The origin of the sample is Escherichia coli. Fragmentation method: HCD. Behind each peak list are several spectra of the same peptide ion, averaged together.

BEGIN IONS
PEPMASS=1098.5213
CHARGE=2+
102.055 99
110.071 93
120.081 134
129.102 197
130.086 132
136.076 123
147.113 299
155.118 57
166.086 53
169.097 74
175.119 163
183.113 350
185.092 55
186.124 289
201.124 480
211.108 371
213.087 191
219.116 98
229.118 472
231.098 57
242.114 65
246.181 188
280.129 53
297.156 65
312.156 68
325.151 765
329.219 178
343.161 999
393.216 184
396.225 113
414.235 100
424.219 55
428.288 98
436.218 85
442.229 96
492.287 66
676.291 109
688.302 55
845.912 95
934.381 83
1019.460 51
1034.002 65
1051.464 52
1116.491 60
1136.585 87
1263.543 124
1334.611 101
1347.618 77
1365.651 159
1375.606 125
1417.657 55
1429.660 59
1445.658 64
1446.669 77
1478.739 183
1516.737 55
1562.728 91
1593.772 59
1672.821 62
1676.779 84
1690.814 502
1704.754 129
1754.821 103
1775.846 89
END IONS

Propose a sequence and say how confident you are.
EVNVPDIGGDEVEVTEVM[Oxidation]VK with a sodium ion in place of a proton (+21.982 Da); the site is not settled
Confidence in the match: 99%

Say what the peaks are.
343.16: b3, 325.15: b3-H2O, 1690.81: y16-CH4SO, 201.12: a2, 229.12: b2, 211.11: b2-H2O, 147.11: y1, 129.10: y1-H2O, 213.09: int(TE-H2O), 246.18: y2, 393.22: y3, 329.22: y3-CH4SO, 130.09: y1-NH3, 1704.75: b16, 1375.61: b13, 676.29: b6, 1754.82: y16, 414.24: a4, 102.06: a1, 428.29: y4-CH4SO, 442.23: b4, 1676.78: a16, 1347.62: a13, 492.29: y4, 1034.00: y19++, 1593.77: y15-CH4SO, 231.10: int(TE), 424.22: b4-H2O

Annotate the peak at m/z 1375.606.
m/z 1375.606: b13, the first 13 residues (EVNVPDIGGDEVE), charge 1+.